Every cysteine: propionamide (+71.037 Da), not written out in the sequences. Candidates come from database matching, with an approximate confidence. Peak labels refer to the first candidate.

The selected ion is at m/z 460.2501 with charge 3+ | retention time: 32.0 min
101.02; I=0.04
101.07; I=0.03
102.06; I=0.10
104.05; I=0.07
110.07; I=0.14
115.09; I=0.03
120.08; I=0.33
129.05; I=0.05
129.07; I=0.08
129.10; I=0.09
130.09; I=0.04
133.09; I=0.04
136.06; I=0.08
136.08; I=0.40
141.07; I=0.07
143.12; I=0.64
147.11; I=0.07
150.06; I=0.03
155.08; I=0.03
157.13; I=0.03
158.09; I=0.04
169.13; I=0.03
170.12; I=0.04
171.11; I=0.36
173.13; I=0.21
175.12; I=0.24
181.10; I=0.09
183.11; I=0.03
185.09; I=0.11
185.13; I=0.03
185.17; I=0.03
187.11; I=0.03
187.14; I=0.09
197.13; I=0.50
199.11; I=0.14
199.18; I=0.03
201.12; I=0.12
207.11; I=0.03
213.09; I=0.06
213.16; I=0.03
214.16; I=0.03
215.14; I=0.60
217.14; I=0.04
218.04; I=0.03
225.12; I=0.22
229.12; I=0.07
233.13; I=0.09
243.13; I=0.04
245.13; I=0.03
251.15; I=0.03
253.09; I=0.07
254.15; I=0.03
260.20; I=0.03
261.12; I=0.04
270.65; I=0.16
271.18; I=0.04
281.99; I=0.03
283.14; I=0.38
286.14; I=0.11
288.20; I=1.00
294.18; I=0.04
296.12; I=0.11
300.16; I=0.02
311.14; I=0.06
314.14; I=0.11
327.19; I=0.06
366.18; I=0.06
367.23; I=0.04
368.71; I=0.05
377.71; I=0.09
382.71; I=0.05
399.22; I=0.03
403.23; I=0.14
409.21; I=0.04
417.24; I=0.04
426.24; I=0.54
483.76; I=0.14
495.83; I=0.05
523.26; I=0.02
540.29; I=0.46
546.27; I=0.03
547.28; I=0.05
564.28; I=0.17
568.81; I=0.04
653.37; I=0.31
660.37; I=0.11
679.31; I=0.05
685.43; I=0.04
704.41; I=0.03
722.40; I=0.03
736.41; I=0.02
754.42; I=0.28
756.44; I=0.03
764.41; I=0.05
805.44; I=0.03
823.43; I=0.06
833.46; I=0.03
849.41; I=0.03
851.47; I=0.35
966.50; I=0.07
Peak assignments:
* 175.12 = y1
* 288.20 = y2
* 403.23 = y3
* 540.29 = y4
* 270.65 = y4++
* 653.37 = y5
* 327.19 = y5++
* 754.42 = y6
* 377.71 = y6++
* 851.47 = y7
* 426.24 = y7++
* 966.50 = y8
* 483.76 = y8++
* 568.81 = y10++
* 243.13 = b2
* 300.16 = b3
* 546.27 = b10++
* 158.09 = y1-NH3
* 271.18 = y2-NH3
* 523.26 = y4-NH3
* 736.41 = y6-H2O
* 368.71 = y6-H2O++
* 833.46 = y7-H2O
* 417.24 = y7-H2O++
* 225.12 = b2-H2O
* 102.06 = a1
* 215.14 = a2
* 143.12 = LG-CO internal
* 171.11 = LG internal
* 181.10 = PT-H2O internal
* 185.09 = DP-CO internal
* 199.11 = PT internal
* 201.12 = LD-CO internal
* 213.09 = DP internal
* 229.12 = LD internal
* 251.15 = IH internal
* 253.09 = HD internal
* 286.14 = GLD internal
* 296.12 = DPT-H2O internal
* 314.14 = DPT internal
* 366.18 = IHD internal
* 399.22 = LGLD internal
* 564.28 = PTIHD internal
* 110.07 = imm. H
Shortlist:
1. ELGLDPTIHDIR 99%
Mods: none | Molecular formula: C60H99N17O20 | Mass error: +2.3 ppm | Share of listed intensity explained: 65% | Bond coverage: 10 of 11 | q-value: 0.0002 | Neutral mass: 1377.728 Da | Stretches of unproven order: E1-L2

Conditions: The protease used was trypsin. Tandem mass spectra were obtained on Q Exactive.